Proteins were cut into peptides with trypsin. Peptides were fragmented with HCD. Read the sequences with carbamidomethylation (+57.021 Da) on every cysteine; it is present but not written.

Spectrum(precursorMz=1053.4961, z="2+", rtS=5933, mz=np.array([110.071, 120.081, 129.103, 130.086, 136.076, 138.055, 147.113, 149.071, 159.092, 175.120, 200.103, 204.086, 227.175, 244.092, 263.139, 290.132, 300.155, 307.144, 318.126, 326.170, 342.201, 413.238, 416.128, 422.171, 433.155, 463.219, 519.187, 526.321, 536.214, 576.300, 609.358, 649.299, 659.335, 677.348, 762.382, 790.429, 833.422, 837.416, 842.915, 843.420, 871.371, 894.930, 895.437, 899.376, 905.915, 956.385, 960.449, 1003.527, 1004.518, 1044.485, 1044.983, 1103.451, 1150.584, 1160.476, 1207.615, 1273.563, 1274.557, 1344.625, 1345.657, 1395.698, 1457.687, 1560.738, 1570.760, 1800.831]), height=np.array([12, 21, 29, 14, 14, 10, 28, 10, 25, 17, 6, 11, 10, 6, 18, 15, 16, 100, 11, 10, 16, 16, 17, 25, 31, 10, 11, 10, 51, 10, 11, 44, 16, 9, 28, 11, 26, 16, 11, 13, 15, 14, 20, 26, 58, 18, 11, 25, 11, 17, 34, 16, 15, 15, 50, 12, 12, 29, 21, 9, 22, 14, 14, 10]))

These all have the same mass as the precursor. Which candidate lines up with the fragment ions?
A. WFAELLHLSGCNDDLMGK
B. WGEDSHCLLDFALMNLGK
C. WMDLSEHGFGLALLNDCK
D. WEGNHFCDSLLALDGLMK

Option C, WMDLSEHGFGLALLNDCK. In terms of matched b and y ions, the counts are 2 for A, 2 for B, 25 for C and 2 for D.

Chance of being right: 99%
Assigned peaks: Imm-H at 110.071 | Imm-F at 120.081 | y1-H2O at 129.103 | y1-NH3 at 130.086 | y1 at 147.113 | Imm-W at 159.092 | internal LL at 227.175 | a2 at 290.132 | y2 at 307.144 | b2 at 318.126 | y3 at 422.171 | b3 at 433.155 | y4-NH3 at 519.187 | y4 at 536.214 | y5 at 649.299 | y6 at 762.382 | y7 at 833.422 | y15^2+ at 837.416 | b15^2+ at 842.915 | b15^2+ isotope at 843.420 | a7 at 871.371 | y16^2+ at 894.930 | y16^2+ isotope at 895.437 | b7 at 899.376 | b8 at 956.385 | y17^2+ at 960.449 | y9 at 1003.527 | parent-H2O^2+ at 1044.485 | parent-NH3^2+ at 1044.983 | b9 at 1103.451 | y10 at 1150.584 | b10 at 1160.476 | y11 at 1207.615 | b11 at 1273.563 | b11 isotope at 1274.557 | b12 at 1344.625 | b13 at 1457.687 | y14 at 1560.738 | b14 at 1570.760